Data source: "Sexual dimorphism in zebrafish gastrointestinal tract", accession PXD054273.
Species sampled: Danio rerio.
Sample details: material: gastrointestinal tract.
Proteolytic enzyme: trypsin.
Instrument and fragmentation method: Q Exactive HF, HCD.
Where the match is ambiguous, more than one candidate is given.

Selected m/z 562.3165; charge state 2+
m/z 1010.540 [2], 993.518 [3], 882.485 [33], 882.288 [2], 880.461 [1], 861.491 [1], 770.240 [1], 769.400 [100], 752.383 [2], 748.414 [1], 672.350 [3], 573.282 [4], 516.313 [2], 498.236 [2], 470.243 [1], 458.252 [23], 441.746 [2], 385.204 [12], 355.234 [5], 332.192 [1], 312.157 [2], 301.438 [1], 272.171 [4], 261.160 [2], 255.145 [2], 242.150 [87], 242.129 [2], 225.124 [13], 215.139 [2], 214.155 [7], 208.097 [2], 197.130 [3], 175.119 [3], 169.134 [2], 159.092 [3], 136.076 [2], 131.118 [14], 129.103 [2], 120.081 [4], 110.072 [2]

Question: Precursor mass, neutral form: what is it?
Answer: The value is 1122.618 Da, the product of (m/z − 1.00728) and 2.

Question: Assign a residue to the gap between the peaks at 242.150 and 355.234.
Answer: The separation is 113.084, consistent with leucine or isoleucine (L/I) at residue mass 113.084.

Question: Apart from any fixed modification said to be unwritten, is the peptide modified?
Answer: Negative.

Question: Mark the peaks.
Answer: y1 +R = 175.119 | y2 +P = 272.171 | y3 +W = 458.252 | y4 +D = 573.282 | y5 +V = 672.350 | y6 +P = 769.400 | y6²⁺ = 385.204 | y7 +I = 882.485 | y7²⁺ = 441.746 | y8 +Q = 1010.540 | b2 +IQ = 242.150 | b3 +I = 355.234 | y2-NH3 = 255.145 | y8-NH3 = 993.518 | b2-NH3 = 225.124 | a2 = 214.155 | internal-PV-CO = 169.134 | internal-PV = 197.130 | internal-PVD = 312.157 | internal-PVDW = 498.236 | immonium W = 159.092

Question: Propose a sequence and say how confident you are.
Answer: {"IQIPVDWPR": "very strong, 99%"}

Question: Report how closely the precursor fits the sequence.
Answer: Theory gives m/z 562.3166; the error is then -0.1 ppm.

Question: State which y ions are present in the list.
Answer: y1, y2, y3, y4, y5, y6, y7 and y8.

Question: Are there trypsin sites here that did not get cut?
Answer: It has none.